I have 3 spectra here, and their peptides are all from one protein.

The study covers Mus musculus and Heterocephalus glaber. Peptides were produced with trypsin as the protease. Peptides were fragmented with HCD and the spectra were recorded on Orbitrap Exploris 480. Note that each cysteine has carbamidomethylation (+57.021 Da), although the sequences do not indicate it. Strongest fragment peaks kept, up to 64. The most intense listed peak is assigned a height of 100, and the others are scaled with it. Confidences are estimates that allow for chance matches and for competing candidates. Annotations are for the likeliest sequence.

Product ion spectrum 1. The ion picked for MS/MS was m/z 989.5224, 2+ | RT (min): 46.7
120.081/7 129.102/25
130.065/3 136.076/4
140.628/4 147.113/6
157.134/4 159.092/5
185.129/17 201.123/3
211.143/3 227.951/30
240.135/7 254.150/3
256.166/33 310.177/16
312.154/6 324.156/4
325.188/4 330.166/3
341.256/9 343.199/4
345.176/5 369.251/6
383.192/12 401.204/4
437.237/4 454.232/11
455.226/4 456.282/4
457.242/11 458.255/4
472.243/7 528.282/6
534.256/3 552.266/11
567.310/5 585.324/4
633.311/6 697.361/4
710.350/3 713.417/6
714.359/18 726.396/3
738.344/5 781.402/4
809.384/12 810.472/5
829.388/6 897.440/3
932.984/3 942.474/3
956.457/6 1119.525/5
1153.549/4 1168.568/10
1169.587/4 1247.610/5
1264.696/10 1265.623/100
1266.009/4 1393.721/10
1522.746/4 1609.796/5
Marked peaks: 1265.623 (y10); 256.166 (b3); 129.102 (y1-H2O); 714.359 (y5); 185.129 (b2); 310.177 (y2); 552.266 (PPEID internal); 457.242 (y3); 1393.721 (y11); 1168.568 (y9); 341.256 (a4); 120.081 (imm(F)); 528.282 (y4); 829.388 (y6); 312.154 (LSE-H2O internal); 369.251 (b4); 147.113 (y1); 633.311 (y10++); 713.417 (b7); 1609.796 (y13); 567.310 (b6-H2O); 159.092 (imm(W)); 738.344 (PPEIDW internal); 345.176 (SEK internal); 810.472 (b8); 1247.610 (y10-H2O); 343.199 (AALS internal); 456.282 (b5); 437.237 (PPEI internal); 136.076 (imm(Y)); 324.156 (PPE internal); 401.204 (ALSE internal); 157.134 (a2); 1522.746 (y12); 697.361 (y11++); 585.324 (b6); 942.474 (y7); 330.166 (LSE internal); 201.123 (LS internal); 932.984 (y16++)
Proposed peptide: LAALSEKPPEIDWAFYK
Certainty: 99%

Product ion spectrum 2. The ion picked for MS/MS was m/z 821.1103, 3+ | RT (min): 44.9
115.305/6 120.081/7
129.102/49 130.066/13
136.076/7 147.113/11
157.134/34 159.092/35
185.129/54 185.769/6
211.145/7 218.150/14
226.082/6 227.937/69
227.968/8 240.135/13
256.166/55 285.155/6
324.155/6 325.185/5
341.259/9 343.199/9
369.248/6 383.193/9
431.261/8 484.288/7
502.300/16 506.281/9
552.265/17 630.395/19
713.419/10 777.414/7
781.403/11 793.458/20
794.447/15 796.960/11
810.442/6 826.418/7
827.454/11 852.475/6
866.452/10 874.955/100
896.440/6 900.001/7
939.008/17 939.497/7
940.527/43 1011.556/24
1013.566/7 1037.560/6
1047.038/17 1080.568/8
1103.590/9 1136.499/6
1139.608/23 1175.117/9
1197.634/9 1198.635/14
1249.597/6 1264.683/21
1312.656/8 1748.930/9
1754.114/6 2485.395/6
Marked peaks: 874.955 (y15++); 256.166 (b3); 185.129 (b2); 129.102 (y1-H2O); 940.527 (y8); 159.092 (imm(W)); 157.134 (a2); 1011.556 (y9); 1264.683 (b12); 793.458 (y7); 630.395 (y6); 552.265 (PPEID internal); 939.008 (y16++); 1047.038 (y18++); 502.300 (y5); 218.150 (y2); 147.113 (y1); 713.419 (b7); 866.452 (y15-NH3++); 506.281 (y9++); 343.199 (AALS internal); 1197.634 (y10); 1103.590 (y19++); 431.261 (y4); 1312.656 (y11); 826.418 (y14++); 120.081 (imm(F)); 136.076 (imm(Y)); 285.155 (ANV internal); 369.248 (b4); 324.155 (PPE internal)
Proposed peptide: LAALSEKPPEIDWAFYKANVAK
Certainty: 99%

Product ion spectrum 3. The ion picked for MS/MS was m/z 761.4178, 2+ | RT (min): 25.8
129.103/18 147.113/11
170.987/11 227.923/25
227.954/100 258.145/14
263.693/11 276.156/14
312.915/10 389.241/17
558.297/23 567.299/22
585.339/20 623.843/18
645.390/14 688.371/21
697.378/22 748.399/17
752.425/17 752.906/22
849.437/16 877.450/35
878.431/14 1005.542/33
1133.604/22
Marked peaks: 877.450 (b7); 1005.542 (b8); 558.297 (b9-H2O++); 1133.604 (b9); 752.906 (precursor-NH3++); 567.299 (b9++); 688.371 (b11++); 585.339 (b5); 129.103 (y1-H2O); 623.843 (b10++); 389.241 (y3); 748.399 (b6); 752.425 (precursor-H2O++); 276.156 (y2); 645.390 (y5); 258.145 (y2-H2O); 147.113 (y1)
Proposed peptide: SRIVEYEKQLEK
Certainty: 99%

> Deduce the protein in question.
ATP synthase peripheral stalk subunit d, mitochondrial (ATP5H, G5BND2, Heterocephalus glaber).

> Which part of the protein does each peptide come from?
LAALSEKPPEIDWAFYK (42-58), LAALSEKPPEIDWAFYKANVAK (42-63), SRIVEYEKQLEK (110-121).

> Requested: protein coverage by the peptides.
21% coverage, from 34 of 161 residues.